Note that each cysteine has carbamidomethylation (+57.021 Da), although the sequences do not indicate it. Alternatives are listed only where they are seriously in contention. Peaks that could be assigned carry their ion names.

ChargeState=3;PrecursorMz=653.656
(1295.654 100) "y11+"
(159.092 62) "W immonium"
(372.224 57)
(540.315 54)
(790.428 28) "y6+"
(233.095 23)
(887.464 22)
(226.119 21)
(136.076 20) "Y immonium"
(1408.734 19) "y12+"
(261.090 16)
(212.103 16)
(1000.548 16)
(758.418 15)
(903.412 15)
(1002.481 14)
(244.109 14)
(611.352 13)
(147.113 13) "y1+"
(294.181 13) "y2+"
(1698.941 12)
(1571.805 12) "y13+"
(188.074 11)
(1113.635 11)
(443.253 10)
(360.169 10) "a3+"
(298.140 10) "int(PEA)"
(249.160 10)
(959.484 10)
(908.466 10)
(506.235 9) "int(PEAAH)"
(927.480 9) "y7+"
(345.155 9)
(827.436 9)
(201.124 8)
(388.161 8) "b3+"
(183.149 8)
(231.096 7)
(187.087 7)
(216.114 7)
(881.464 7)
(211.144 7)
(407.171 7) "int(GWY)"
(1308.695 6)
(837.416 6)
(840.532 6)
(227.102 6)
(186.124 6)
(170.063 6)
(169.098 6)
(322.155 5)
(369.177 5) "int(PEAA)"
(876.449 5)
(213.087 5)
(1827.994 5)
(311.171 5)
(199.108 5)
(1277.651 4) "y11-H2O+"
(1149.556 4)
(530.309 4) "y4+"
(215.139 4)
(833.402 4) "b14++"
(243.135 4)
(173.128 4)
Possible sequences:
1. [Carbamyl]-TGWYLPEAAHPYHVFK, probability 80%

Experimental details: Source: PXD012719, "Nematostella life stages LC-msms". Species: Nematostella vectensis. The digesting enzyme was trypsin. Acquisition was done on Q Exactive. Where isotope peaks gave a fragment's charge, it was converted to its singly charged m/z.